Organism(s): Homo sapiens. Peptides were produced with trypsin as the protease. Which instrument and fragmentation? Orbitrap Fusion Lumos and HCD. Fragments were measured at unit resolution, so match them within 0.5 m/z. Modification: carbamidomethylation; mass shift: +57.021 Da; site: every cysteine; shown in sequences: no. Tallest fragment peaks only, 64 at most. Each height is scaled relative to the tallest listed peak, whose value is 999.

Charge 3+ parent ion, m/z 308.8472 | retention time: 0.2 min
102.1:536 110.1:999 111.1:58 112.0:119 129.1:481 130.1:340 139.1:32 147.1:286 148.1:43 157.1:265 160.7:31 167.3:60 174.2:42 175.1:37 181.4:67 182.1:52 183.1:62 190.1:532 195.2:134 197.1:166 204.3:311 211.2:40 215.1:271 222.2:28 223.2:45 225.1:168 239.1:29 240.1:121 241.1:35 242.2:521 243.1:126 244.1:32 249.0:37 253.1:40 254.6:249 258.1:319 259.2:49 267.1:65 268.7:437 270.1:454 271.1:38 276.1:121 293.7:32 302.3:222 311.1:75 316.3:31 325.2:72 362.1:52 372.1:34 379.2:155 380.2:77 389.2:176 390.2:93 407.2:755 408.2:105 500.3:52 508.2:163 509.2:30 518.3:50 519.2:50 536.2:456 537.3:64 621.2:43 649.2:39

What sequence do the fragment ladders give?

Precursor neutral mass is 923.520 Da (m/z 308.8472, charge state 3+).

y ions in order from the C-terminus, measured from water plus a proton (19.018):
y1 147.1: +128.1 = K/Q
y2 276.1: +129.0 = E
y3 389.2: +113.1 = L/I
Subtract the last y ion from the whole peptide (MH+): 535.3 = an unresolved gap

Here is the b series, read from the N-terminus and starting from a proton (1.007):
b2 270.1: +269.1 = perhaps L/I + R (order unknown)
b3 407.2: +137.1 = H
b4 536.2: +129.0 = E
b5 649.2: +113.0 = L/I
Whole peptide (MH+, less water) minus the last b ion: 257.3 = perhaps A + W, or C(+57.02) + P, or E + K/Q, or R + T (order unknown)

Together the steps give [269.1 Da]HELE(K/Q), with each open stretch written as its mass. Any L could be I.

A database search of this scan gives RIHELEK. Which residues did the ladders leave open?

- RI: calculated 269.185, observed 269.1
The whole peptide comes to 923.519 Da, against 923.520 measured.

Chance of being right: 90%
Matched peaks:
m/z 110.1: immonium H
m/z 407.2: b3
m/z 242.2: a2
m/z 129.1: a1 or y1-H2O
m/z 536.2: b4
m/z 270.1: b2
m/z 268.7: b4++
m/z 204.3: b3++
m/z 147.1: y1
m/z 389.2: y3
m/z 379.2: a3
m/z 195.2: y3++ or b3-H2O++
m/z 276.1: y2
m/z 408.2: b3 isotope
m/z 325.2: b5++
m/z 537.3: b4 isotope
m/z 649.2: b5